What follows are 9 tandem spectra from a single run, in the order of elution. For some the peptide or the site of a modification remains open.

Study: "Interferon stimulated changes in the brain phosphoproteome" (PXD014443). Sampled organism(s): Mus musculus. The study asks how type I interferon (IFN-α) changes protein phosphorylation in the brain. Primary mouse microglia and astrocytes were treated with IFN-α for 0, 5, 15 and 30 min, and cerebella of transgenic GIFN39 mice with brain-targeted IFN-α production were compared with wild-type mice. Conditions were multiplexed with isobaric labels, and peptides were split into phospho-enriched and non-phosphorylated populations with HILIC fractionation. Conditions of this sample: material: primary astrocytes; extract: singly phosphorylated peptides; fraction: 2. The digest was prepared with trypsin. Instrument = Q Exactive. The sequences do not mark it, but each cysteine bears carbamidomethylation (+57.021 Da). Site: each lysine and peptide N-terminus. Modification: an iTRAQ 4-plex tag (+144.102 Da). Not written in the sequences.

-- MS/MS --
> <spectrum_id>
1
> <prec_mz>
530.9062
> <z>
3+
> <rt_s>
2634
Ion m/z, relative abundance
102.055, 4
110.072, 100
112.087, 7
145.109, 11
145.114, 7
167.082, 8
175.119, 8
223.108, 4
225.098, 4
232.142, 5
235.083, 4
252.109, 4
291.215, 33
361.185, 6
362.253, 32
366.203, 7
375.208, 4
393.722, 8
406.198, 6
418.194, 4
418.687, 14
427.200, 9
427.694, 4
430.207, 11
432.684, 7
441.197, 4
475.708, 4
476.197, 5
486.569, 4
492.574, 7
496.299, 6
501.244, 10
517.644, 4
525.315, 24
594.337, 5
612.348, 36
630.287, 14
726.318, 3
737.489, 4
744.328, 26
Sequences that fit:
  SES(+79.97)AENHSYAK | 99%
Theoretical neutral mass: 1589.6967 Da
Cleavages seen: 7 of 10
Protein match: Erbin (Erbin, Q80TH2)
Residues whose order the peaks leave open: S3-N6
Peak assignments: 102.055 [Imm-E] | 110.072 [Imm-H] | 145.109 [tag ion] | 225.098 [internal HS] | 232.142 [b(1)] | 252.109 [internal NH] | 291.215 [y(1)] | 361.185 [b(2)] | 362.253 [y(2)] | 366.203 [y(5)-H2O²⁺] | 375.208 [y(5)²⁺] | 430.207 [b(3)-H3PO4] | 441.197 [b(7)-H3PO4²⁺] | 501.244 [b(4)-H3PO4] | 525.315 [y(3)] | 594.337 [y(4)-H2O] | 612.348 [y(4)] | 630.287 [b(5)-H3PO4] | 744.328 [b(6)-H3PO4]

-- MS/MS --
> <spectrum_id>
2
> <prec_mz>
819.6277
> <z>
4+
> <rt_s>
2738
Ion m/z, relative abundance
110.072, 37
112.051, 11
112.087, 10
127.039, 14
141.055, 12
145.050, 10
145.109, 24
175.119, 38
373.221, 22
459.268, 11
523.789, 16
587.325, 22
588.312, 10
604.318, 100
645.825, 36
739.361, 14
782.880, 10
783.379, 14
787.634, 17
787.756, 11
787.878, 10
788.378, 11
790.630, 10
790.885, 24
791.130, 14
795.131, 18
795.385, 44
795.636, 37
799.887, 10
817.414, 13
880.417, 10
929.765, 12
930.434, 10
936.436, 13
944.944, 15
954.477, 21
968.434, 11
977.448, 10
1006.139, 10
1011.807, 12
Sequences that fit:
  IDASKNEEDEGHSNSS(+79.97)PRHTEAAAAQR | 85%
Theoretical neutral mass: 3274.4844 Da
Cleavages seen: 10 of 26
Protein match: Heterogeneous nuclear ribonucleoprotein D0 (Hnrnpd, Q60668)
Residues whose order the peaks leave open: I1-D2, A3-N6, E10-S16, P17-R18, T20-E21, A22-Q26
Peak assignments: 110.072 [Imm-H] | 112.087 [Imm-R-NH3] | 145.109 [tag ion] | 175.119 [y(1)] | 373.221 [b(2)] | 459.268 [b(6)²⁺] | 523.789 [b(7)²⁺] | 587.325 [y(6)] | 588.312 [b(8)²⁺] | 604.318 [y(11)²⁺] | 645.825 [b(9)²⁺] | 739.361 [y(14)-H3PO4²⁺] | 782.880 [y(15)-H3PO4²⁺] | 783.379 [y(15)-H3PO4²⁺ isotope] | 795.131 [p-H3PO4⁴⁺] | 795.385 [p-H3PO4⁴⁺ isotope] | 795.636 [p-H3PO4⁴⁺ 2nd isotope] | 817.414 [y(8)] | 954.477 [y(9)] | 968.434 [y(25)³⁺]

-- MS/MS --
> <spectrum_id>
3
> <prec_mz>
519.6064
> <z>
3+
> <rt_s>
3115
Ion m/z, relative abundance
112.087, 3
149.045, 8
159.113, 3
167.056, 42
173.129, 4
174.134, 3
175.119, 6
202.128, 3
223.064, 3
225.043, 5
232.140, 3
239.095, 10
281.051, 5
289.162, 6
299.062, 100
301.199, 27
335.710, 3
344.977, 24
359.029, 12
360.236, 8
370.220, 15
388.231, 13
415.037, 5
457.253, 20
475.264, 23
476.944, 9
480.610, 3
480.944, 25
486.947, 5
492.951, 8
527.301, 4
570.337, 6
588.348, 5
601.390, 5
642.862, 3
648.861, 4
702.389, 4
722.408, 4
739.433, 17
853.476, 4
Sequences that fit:
  GSVSLNSS(+79.97)PKGR | 95%
Theoretical neutral mass: 1555.7963 Da
Cleavages seen: 9 of 11
Protein match: Mitogen-activated protein kinase kinase kinase 20 (Map3k20, Q9ESL4)
Residues whose order the peaks leave open: S7-S8, P9-K10
Peak assignments: 112.087 [Imm-R-NH3] | 174.134 [a(1)] | 175.119 [y(1)] | 202.128 [b(1)] | 232.140 [y(2)] | 289.162 [b(2)] | 301.199 [y(4)²⁺] | 335.710 [y(5)-H3PO4²⁺] | 360.236 [a(3)] | 370.220 [b(3)-H2O] | 388.231 [b(3)] | 457.253 [b(4)-H2O] | 475.264 [b(4)] | 486.947 [p-H3PO4³⁺] | 570.337 [b(5)-H2O] | 588.348 [b(5)] | 601.390 [y(4)] | 642.862 [b(11)-H3PO4²⁺] | 702.389 [b(6)]

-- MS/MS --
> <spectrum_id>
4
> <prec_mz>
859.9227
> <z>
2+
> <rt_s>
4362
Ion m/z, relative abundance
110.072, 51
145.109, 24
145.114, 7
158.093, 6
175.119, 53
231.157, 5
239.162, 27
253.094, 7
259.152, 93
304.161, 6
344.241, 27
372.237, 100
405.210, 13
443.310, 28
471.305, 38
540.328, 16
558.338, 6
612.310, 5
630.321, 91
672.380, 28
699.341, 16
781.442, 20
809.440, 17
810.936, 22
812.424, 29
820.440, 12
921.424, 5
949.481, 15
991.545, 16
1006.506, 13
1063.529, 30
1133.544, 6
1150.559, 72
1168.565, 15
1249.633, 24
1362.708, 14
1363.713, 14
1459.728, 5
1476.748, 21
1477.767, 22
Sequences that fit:
  NLVSGGHLS(+79.97)PQTER | 99%
Theoretical neutral mass: 1717.8270 Da
Cleavages seen: 10 of 13
Protein match: Limbin (Evc2, Q8K1G2)
Residues whose order the peaks leave open: L8-S9, P10-Q11
Peak assignments: 110.072 [Imm-H] | 145.109 [tag ion] | 158.093 [y(1)-NH3] | 175.119 [y(1)] | 231.157 [a(1)] | 259.152 [b(1)] | 304.161 [y(2)] | 344.241 [a(2)] | 372.237 [b(2)] | 405.210 [y(3)] | 443.310 [a(3)] | 471.305 [b(3)] | 540.328 [b(4)-H2O] | 558.338 [b(4)] | 612.310 [y(5)-H2O] | 630.321 [y(5)] | 672.380 [b(6)] | 699.341 [y(6)-H3PO4] | 781.442 [a(7)] | 809.440 [b(7)] | 810.936 [p-H3PO4²⁺] | 812.424 [y(7)-H3PO4] | 949.481 [y(8)-H3PO4] | 991.545 [b(9)-H3PO4] | 1006.506 [y(9)-H3PO4] | 1063.529 [y(10)-H3PO4] | 1150.559 [y(11)-H3PO4] | 1168.565 [b(10)-H2O] | 1249.633 [y(12)-H3PO4] | 1362.708 [y(13)-H3PO4] | 1363.713 [y(13)-H3PO4 isotope]

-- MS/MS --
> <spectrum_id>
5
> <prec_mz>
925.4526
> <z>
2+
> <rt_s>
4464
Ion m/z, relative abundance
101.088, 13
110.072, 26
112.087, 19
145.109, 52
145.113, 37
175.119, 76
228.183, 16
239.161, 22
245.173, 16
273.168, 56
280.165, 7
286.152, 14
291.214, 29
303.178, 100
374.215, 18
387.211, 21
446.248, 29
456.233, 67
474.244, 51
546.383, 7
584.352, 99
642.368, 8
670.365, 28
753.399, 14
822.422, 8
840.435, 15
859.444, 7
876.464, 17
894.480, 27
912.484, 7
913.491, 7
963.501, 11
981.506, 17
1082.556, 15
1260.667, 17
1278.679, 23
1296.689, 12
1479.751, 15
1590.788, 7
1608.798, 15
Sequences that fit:
  QNSPVTS(+79.97)PGSSPLAQR | 45%
  QNSPVTSPGSS(+79.97)PLAQR | 40%
  QNSPVTSPGS(+79.97)SPLAQR | 5%
The site of the modification is ambiguous.
Protein match: E3 ubiquitin-protein ligase CBL-B (Cblb, Q3TTA7)
Peak assignments for the first candidate: 112.087 [Imm-R-NH3] | 145.109 [tag ion] | 175.119 [y(1)] | 245.173 [a(1)] | 273.168 [b(1)] | 286.152 [y(2)-NH3] | 303.178 [y(2)] | 374.215 [y(3)] | 387.211 [b(2)] | 446.248 [a(3)] | 456.233 [b(3)-H2O] | 474.244 [b(3)] | 584.352 [y(5)] | 642.368 [a(5)] | 670.365 [b(5)] | 753.399 [b(6)-H2O] | 840.435 [b(7)-H3PO4] | 876.464 [p-H3PO4²⁺] | 894.480 [y(9)-H2O] | 912.484 [y(9)] | 913.491 [y(9) isotope] | 981.506 [y(10)-H3PO4] | 1082.556 [y(11)-H3PO4] | 1278.679 [y(13)-H3PO4] | 1479.751 [y(15)-H3PO4]

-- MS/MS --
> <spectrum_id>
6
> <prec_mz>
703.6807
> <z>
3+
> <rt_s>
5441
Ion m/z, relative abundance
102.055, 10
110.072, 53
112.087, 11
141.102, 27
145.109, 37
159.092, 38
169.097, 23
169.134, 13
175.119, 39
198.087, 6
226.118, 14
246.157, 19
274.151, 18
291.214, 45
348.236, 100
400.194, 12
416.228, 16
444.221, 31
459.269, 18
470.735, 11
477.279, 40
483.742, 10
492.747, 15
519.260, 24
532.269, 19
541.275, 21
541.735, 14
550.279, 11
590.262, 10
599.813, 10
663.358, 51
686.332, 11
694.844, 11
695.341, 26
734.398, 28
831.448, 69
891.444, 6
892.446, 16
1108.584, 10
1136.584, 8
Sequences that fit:
  ETS(+79.97)PTRGEPVPAWEGK | 65%
  ETSPT(+79.97)RGEPVPAWEGK | 15%
  ET(+79.97)SPTRGEPVPAWEGK | 15%
The site of the modification is ambiguous.
Protein match: Microtubule-associated protein 1A (Map1a, Q9QYR6)
Peak assignments for the first candidate: 102.055 [Imm-E] | 112.087 [Imm-R-NH3] | 141.102 [internal PA-CO] | 145.109 [tag ion] | 159.092 [Imm-W] | 169.097 [internal PA] | 246.157 [a(1)] | 274.151 [b(1)] | 291.214 [y(1)] | 348.236 [y(2)] | 416.228 [y(6)²⁺] | 444.221 [b(3)-H3PO4] | 459.269 [y(3)-H2O] | 477.279 [y(3)] | 492.747 [b(8)-H3PO4²⁺] | 541.275 [b(4)-H3PO4] | 541.735 [b(8)²⁺] | 590.262 [b(9)²⁺] | 663.358 [y(4)] | 734.398 [y(5)] | 831.448 [y(6)]

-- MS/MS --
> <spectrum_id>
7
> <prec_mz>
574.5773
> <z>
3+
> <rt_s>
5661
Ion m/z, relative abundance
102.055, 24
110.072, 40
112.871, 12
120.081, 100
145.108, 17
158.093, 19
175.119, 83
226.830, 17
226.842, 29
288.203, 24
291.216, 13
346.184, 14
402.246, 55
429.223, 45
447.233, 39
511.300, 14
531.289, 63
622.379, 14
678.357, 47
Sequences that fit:
  GSGTAS(+79.97)DDEFENLR | 95%
Theoretical neutral mass: 1720.7063 Da
Cleavages seen: 7 of 13
Protein match: E3 ubiquitin-protein ligase HUWE1 (Huwe1, Q7TMY8)
Residues whose order the peaks leave open: G1-G3, A5-E9
Peak assignments: 102.055 [Imm-E] | 120.081 [Imm-F] | 145.108 [tag ion] | 158.093 [y(1)-NH3] | 175.119 [y(1)] | 288.203 [y(2)] | 346.184 [b(3)] | 402.246 [y(3)] | 429.223 [b(4)-H2O] | 447.233 [b(4)] | 531.289 [y(4)] | 678.357 [y(5)]

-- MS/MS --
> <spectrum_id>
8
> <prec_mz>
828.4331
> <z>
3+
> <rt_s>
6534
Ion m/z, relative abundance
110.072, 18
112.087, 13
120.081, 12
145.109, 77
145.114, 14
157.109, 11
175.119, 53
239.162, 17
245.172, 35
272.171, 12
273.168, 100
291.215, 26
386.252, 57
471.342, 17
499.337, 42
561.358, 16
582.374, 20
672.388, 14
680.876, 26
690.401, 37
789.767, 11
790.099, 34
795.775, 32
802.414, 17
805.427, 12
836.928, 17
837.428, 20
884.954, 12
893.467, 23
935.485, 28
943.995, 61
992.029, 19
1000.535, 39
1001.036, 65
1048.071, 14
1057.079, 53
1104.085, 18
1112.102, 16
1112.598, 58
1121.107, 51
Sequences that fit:
  QLLTLS(+79.97)NELSQARDENKR | 95%
Theoretical neutral mass: 2482.2785 Da
Cleavages seen: 9 of 17
Protein match: Ezrin (Ezr, P26040)
Residues whose order the peaks leave open: T4-S6, N7-E8, L9-R13, N16-K17
Peak assignments: 112.087 [Imm-R-NH3] | 145.109 [tag ion] | 157.109 [y(1)-H2O] | 175.119 [y(1)] | 245.172 [a(1)] | 273.168 [b(1)] | 386.252 [b(2)] | 471.342 [a(3)] | 499.337 [b(3)] | 561.358 [y(3)] | 582.374 [b(4)-H2O] | 672.388 [y(4)-H2O] | 680.876 [y(10)²⁺] | 690.401 [y(4)] | 795.775 [p-H3PO4³⁺] | 802.414 [y(12)²⁺] | 805.427 [y(5)] | 836.928 [y(13)-H3PO4²⁺] | 837.428 [y(13)-H3PO4²⁺ isotope] | 893.467 [y(14)-H3PO4²⁺] | 943.995 [y(15)-H3PO4²⁺] | 1000.535 [y(16)-H3PO4²⁺] | 1001.036 [y(16)-H3PO4²⁺ isotope] | 1057.079 [y(17)-H3PO4²⁺]

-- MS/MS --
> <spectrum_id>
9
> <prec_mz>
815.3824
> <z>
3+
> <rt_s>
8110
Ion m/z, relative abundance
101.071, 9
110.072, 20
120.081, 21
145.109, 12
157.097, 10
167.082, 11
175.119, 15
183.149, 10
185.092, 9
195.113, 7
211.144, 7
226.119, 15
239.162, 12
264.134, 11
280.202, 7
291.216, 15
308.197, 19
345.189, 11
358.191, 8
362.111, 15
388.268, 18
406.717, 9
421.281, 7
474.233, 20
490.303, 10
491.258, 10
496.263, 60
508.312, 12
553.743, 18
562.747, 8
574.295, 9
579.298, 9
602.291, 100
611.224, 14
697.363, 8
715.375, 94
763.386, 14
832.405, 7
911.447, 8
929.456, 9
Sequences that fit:
  AEEQLPPLLSPPS(+79.97)PST(+79.97)PHSR | 75%
  AEEQLPPLLS(+79.97)PPSPST(+79.97)PHSR | 10%
The site of the modification is ambiguous.
Peak assignments for the first candidate: 101.071 [Imm-Q] | 110.072 [Imm-H] | 145.109 [tag ion] | 157.097 [internal SP-CO] | 167.082 [internal SP-H2O] | 175.119 [y(1)] | 183.149 [internal LP-CO] | 185.092 [internal SP] | 195.113 [internal PP] | 211.144 [internal LP] | 308.197 [internal LPP] | 345.189 [b(2)] | 362.111 [internal PPS(+79.97)] | 421.281 [internal LPPL] | 474.233 [b(3)] | 496.263 [y(4)] | 508.312 [internal PPLLS] | 562.747 [y(10)-H3PO4²⁺] | 574.295 [a(4)] | 579.298 [y(5)-H3PO4] | 602.291 [b(4)] | 697.363 [b(5)-H2O] | 715.375 [b(5)] | 763.386 [y(7)-H3PO4]